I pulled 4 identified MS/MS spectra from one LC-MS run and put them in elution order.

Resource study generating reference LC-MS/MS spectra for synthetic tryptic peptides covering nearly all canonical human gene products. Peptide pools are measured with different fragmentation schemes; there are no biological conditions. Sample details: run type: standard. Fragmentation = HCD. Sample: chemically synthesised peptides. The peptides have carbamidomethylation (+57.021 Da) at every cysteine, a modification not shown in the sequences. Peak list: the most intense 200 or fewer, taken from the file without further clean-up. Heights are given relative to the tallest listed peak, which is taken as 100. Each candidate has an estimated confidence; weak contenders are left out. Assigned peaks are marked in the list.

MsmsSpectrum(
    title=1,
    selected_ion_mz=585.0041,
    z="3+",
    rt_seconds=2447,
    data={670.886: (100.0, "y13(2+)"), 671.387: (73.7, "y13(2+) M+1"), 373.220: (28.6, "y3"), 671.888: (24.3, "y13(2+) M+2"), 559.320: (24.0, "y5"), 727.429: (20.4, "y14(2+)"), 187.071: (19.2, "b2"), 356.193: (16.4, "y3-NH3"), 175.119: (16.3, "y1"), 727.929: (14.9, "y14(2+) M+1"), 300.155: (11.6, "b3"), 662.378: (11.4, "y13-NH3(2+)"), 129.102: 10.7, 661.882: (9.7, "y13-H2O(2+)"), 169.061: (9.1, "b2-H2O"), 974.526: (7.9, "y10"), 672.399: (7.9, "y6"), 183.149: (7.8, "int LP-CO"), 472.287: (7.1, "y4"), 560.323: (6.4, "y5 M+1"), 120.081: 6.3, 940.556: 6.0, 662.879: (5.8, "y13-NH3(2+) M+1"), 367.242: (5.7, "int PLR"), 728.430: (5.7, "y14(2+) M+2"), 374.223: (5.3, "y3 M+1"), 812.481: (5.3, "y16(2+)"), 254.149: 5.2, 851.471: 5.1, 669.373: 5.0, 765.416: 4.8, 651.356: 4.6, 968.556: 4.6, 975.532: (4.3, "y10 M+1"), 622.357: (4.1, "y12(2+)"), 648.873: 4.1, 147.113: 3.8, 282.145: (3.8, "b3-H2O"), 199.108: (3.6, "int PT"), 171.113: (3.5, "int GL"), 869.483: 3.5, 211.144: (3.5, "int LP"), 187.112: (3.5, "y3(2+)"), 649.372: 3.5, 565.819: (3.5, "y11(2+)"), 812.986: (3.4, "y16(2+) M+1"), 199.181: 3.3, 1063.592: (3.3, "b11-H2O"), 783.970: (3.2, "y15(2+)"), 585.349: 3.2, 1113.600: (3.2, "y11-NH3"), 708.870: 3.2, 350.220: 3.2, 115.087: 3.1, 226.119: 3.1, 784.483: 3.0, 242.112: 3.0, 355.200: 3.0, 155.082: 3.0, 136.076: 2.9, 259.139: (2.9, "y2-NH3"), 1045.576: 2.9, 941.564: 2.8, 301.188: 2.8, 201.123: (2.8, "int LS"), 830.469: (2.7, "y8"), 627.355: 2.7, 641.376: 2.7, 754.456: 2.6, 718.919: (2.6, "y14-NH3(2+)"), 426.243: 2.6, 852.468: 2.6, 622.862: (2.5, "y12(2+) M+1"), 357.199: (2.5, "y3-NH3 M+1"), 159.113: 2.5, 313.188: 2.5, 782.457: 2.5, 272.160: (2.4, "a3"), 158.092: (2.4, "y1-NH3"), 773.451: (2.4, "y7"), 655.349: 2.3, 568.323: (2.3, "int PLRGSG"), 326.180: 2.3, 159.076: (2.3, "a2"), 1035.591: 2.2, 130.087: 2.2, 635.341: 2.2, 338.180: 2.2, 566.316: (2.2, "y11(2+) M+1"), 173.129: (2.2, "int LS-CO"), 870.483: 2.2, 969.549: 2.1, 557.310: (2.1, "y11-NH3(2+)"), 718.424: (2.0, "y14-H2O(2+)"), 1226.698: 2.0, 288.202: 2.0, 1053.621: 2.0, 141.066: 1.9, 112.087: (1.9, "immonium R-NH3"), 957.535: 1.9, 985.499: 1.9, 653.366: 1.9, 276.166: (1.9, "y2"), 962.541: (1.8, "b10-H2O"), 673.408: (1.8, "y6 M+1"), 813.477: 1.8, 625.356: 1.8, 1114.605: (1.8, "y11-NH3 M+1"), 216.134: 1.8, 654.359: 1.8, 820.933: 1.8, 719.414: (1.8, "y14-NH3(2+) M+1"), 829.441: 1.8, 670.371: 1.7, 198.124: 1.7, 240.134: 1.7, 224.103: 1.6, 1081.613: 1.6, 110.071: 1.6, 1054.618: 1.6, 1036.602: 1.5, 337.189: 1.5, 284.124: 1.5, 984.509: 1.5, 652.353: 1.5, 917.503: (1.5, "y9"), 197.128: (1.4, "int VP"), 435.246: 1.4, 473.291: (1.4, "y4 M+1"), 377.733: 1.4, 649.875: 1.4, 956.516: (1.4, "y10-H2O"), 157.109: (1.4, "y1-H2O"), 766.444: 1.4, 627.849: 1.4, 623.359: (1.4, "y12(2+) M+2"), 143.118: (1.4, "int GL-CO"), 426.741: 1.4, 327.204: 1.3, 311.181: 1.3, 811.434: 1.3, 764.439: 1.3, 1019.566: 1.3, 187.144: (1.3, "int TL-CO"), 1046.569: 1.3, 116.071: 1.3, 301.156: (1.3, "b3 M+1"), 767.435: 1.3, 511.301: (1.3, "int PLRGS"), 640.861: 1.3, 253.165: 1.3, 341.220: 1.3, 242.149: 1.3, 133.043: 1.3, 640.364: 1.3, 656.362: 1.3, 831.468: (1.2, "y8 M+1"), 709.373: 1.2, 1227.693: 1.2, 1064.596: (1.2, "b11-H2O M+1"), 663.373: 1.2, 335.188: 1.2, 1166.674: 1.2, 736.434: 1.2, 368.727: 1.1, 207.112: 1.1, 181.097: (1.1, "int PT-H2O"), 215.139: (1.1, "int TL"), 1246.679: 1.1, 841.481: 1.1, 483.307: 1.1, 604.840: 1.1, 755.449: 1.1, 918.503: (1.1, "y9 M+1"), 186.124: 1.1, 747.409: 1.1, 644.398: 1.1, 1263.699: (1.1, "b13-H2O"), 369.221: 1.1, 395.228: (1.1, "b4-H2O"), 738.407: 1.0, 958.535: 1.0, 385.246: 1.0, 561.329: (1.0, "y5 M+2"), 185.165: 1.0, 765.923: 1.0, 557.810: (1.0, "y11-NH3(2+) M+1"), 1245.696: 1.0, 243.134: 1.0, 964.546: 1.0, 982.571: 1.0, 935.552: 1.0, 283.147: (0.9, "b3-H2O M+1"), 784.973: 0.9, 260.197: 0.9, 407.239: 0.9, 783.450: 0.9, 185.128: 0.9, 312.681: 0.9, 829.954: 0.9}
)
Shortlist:
  EGLLPLRGSGTLSVPTR, 0.99
Mods: none | Elemental formula: C76H133N23O24 | Theoretical neutral mass: 1751.9894 Da | Observed mass: 1751.990 Da | Order taken from the database: none

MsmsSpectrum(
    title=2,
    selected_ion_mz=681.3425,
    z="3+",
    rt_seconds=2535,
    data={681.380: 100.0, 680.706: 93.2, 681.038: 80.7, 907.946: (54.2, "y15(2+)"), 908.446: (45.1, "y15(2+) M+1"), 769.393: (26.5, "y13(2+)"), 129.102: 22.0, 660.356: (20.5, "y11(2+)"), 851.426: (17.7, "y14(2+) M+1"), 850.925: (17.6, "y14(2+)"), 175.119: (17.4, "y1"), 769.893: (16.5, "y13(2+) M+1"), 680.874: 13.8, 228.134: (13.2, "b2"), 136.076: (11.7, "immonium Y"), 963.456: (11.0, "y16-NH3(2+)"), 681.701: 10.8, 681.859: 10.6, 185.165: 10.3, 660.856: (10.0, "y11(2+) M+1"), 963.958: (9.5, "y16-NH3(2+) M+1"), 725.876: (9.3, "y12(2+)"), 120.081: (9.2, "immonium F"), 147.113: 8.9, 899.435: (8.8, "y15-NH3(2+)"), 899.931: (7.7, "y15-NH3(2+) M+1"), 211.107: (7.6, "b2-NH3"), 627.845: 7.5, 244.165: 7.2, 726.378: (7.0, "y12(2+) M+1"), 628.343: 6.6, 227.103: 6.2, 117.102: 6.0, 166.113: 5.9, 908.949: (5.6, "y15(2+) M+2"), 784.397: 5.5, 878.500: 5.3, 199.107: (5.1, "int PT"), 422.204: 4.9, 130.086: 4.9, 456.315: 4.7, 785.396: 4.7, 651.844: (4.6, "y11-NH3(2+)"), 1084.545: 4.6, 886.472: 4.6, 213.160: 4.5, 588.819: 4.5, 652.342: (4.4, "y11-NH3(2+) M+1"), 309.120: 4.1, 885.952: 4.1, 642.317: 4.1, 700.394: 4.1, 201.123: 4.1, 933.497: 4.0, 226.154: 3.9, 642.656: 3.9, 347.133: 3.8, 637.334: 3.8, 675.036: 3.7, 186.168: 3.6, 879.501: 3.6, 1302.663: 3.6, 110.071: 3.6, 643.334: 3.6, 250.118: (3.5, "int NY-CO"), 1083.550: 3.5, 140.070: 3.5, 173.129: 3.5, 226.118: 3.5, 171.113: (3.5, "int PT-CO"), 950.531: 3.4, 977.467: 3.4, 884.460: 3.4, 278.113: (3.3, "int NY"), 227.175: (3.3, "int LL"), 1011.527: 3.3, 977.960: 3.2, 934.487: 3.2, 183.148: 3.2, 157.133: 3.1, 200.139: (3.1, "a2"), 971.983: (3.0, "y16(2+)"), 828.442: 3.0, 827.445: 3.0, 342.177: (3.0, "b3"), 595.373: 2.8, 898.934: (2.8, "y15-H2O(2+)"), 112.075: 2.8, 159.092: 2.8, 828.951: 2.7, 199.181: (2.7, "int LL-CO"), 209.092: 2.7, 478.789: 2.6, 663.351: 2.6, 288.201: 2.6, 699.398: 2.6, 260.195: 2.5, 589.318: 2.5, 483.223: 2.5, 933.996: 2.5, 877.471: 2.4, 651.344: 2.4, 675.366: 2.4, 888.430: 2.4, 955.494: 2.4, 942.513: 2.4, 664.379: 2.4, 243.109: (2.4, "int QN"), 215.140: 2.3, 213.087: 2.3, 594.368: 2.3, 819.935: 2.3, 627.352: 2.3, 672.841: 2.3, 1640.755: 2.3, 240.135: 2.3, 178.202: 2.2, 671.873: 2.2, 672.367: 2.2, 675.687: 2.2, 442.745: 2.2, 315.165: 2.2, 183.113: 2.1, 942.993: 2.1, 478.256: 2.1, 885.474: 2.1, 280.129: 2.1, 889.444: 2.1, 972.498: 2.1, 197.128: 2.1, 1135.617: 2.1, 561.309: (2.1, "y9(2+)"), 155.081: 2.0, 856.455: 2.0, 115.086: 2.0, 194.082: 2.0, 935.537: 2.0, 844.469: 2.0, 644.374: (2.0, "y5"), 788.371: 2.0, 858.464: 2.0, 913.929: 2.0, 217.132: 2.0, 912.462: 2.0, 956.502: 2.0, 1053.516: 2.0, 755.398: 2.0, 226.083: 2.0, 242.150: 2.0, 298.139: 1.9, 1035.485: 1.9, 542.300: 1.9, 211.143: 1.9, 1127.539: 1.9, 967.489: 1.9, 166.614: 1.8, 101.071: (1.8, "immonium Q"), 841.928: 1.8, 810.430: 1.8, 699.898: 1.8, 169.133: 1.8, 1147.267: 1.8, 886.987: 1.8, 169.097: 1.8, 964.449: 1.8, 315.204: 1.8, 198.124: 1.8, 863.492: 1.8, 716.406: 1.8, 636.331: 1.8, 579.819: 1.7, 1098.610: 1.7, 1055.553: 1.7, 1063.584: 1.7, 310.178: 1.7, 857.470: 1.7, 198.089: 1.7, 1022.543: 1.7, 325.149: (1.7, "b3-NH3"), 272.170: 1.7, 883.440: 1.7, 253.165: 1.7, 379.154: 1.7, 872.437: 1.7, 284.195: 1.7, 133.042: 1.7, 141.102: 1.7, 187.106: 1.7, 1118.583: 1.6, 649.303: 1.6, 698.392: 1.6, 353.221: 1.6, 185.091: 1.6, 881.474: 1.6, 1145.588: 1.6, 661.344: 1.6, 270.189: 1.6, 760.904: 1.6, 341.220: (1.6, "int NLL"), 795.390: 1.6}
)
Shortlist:
  VQNYSMPTSSFRNLLER, 0.90
Mods: none | Elemental formula: C88H140N26O28S | Theoretical neutral mass: 2041.0051 Da | Observed mass: 2041.006 Da | Order taken from the database: P7-T8, S9-R12, N13-E16

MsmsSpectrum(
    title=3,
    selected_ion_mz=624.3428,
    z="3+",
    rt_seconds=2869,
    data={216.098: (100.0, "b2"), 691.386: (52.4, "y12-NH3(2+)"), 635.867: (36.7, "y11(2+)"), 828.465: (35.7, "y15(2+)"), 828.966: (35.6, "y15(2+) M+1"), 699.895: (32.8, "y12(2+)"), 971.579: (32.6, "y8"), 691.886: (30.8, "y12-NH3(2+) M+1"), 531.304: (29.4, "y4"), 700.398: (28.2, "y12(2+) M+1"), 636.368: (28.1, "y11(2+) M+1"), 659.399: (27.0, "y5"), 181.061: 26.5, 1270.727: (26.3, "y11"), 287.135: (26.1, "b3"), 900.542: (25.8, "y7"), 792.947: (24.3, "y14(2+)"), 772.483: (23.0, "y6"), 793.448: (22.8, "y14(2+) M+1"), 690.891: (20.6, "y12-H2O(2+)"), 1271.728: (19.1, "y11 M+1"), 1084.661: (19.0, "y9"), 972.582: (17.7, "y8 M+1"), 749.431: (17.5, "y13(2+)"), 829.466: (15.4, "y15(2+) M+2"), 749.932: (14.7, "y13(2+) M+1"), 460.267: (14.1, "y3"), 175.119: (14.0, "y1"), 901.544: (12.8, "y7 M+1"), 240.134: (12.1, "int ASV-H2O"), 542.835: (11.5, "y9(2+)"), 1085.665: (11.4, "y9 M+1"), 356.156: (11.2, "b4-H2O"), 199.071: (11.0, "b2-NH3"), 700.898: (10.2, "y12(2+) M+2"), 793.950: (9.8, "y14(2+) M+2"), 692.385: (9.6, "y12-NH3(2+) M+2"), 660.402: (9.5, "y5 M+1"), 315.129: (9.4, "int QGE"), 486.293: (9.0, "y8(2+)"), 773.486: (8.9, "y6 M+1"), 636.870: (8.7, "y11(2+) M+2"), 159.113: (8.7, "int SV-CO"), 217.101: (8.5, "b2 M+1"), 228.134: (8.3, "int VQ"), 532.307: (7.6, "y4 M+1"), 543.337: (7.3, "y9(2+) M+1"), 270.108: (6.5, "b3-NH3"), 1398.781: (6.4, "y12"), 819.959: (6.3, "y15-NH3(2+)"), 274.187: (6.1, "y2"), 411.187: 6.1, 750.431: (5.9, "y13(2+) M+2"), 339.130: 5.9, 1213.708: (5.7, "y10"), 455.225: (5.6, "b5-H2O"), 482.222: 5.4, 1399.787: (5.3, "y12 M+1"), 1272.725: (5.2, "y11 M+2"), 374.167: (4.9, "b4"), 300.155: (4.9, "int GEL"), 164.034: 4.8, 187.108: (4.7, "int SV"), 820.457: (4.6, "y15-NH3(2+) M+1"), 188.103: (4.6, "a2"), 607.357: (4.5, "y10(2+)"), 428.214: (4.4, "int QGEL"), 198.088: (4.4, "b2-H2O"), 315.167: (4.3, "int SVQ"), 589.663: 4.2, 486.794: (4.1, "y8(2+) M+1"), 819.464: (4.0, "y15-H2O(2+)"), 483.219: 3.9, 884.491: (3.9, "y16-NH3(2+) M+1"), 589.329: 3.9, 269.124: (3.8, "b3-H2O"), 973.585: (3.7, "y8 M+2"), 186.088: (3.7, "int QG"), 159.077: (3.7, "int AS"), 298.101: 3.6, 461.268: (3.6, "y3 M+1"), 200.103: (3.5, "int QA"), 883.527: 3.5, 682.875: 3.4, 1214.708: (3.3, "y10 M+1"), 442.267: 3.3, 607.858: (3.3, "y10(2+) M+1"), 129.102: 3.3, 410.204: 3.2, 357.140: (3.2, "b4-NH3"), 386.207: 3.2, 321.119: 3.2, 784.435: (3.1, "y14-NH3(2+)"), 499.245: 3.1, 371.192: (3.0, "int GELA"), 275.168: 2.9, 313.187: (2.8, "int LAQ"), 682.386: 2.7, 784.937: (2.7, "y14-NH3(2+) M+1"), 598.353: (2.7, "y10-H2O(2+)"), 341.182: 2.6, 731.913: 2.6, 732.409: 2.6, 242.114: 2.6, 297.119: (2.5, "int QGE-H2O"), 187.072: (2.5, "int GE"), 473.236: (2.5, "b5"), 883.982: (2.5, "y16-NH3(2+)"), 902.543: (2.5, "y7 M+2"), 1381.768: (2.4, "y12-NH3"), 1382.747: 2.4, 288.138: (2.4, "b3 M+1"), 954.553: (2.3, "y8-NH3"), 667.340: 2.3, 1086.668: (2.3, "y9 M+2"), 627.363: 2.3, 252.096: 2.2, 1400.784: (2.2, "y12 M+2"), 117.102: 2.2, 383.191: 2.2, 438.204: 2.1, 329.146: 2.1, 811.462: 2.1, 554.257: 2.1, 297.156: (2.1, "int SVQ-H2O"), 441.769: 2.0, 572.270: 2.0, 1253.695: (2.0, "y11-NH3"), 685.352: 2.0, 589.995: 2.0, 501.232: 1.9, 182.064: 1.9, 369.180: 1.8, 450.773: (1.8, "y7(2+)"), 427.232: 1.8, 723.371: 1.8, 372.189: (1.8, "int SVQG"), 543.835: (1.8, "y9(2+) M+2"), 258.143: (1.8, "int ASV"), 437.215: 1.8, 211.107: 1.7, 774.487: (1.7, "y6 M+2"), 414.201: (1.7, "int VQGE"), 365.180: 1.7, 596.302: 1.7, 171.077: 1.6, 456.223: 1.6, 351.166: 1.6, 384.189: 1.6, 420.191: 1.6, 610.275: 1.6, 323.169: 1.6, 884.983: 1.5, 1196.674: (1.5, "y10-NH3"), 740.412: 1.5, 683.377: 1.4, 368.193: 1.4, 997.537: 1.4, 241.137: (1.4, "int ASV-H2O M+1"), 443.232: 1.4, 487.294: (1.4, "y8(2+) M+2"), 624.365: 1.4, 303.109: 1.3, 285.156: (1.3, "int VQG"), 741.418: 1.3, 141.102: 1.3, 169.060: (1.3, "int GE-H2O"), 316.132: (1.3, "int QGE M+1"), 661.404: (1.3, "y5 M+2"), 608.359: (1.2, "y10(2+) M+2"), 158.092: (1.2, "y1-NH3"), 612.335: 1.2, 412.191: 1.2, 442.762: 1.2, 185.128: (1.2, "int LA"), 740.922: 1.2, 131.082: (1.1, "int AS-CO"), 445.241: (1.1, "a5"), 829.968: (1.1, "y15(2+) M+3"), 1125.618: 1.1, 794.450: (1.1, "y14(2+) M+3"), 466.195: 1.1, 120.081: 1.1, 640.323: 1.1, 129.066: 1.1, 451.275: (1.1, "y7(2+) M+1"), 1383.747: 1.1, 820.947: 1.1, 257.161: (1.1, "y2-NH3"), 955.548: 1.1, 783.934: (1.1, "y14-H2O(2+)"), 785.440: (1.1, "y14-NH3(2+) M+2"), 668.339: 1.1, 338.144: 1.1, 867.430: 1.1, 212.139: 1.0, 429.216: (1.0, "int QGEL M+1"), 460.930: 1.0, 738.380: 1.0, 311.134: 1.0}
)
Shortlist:
  SQASVQGELAQLKAWVR, 0.99
Mods: none | Elemental formula: C82H135N25O25 | Theoretical neutral mass: 1870.0061 Da | Observed mass: 1870.007 Da | Order taken from the database: S1-Q2

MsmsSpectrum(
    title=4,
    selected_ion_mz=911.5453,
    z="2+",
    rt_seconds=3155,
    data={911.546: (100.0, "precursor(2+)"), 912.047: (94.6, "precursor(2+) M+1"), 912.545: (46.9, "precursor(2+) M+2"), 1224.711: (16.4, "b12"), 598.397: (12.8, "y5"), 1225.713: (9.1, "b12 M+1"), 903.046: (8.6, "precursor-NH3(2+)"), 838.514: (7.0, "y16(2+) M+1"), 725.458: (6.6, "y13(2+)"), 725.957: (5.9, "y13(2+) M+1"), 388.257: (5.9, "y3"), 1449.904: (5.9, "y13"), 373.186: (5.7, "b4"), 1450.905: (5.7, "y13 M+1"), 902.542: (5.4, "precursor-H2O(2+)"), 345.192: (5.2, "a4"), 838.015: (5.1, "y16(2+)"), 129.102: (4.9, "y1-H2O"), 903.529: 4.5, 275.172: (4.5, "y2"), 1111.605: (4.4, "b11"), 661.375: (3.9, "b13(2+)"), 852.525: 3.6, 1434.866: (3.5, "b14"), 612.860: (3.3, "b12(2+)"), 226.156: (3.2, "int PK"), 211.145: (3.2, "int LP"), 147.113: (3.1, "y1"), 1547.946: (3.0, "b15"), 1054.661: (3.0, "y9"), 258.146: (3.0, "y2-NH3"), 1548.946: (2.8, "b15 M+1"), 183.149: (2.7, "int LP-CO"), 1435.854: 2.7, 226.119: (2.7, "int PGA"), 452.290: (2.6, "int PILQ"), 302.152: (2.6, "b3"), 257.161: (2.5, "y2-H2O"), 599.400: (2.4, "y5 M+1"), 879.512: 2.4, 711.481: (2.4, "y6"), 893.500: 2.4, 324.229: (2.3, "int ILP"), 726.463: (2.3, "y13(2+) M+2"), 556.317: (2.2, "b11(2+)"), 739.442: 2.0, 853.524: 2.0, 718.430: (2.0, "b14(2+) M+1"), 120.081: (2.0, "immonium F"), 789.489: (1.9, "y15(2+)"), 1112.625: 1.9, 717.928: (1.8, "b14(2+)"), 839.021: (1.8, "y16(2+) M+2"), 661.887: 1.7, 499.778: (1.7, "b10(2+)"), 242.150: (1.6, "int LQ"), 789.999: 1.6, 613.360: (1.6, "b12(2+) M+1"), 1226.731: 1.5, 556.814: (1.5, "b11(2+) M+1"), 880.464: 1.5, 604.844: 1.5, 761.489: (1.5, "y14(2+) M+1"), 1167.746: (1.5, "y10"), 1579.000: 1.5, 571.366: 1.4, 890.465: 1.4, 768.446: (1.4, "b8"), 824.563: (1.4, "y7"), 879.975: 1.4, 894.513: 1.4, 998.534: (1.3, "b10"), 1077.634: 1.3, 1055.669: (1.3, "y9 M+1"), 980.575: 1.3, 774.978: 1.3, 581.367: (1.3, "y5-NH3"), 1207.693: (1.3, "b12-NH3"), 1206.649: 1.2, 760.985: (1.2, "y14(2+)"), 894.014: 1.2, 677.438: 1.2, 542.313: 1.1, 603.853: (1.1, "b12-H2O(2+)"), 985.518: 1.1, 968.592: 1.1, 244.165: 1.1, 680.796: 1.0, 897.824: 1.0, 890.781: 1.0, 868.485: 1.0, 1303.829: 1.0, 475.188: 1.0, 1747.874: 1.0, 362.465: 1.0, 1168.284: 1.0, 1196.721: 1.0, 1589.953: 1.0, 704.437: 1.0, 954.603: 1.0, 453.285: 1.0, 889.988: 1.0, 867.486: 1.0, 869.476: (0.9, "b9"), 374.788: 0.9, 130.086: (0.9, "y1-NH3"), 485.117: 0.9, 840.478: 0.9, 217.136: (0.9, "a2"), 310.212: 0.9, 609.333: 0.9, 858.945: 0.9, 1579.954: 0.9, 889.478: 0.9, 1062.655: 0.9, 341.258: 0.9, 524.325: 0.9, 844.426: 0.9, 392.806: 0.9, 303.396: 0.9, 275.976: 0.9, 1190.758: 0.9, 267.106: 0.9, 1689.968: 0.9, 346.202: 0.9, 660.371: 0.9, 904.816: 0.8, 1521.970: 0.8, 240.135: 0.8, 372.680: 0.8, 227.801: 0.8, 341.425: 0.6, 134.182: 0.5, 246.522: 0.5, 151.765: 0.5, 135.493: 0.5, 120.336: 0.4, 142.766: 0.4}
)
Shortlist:
  FPGAPKGITEILPILQK, 0.99
Mods: none | Elemental formula: C87H144N20O22 | Theoretical neutral mass: 1821.0764 Da | Observed mass: 1821.076 Da | Order taken from the database: P5-G7